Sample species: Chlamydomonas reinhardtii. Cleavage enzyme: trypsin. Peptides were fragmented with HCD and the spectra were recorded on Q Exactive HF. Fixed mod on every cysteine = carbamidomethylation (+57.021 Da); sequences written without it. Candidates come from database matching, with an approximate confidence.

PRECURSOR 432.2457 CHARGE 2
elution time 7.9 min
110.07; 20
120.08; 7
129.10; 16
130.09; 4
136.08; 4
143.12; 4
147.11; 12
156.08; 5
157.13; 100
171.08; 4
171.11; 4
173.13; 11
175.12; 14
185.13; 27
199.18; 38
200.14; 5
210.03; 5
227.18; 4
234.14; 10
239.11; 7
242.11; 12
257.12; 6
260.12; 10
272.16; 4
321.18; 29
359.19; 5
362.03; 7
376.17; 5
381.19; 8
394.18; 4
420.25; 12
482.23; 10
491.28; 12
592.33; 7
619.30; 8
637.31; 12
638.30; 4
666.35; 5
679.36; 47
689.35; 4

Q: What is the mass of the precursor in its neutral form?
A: 862.477 Da, where the mass equals 2 times (m/z − 1.00728).

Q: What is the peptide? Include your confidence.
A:
- ALSTAVSSK (almost certain)

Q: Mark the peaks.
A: 129.10 y1-H2O, 130.09 y1-NH3, 143.12 internal-AV-CO, 147.11 y1, 157.13 a2, 171.11 internal-AV, 185.13 b2, 234.14 y2, 242.11 internal-STA-H2O, 260.12 internal-STA, 272.16 b3, 321.18 y3, 359.19 internal-STAV, 420.25 y4, 491.28 y5, 592.33 y6, 679.36 y7

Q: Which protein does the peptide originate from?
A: Uncharacterized protein (CHLRE_01g019900v5, A0A2K3E5Z8), residues 518 to 526.

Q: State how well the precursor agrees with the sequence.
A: The theoretical value, m/z 432.2453, yields a relative error of +1.0 ppm.

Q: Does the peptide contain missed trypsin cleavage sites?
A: Zero missed sites.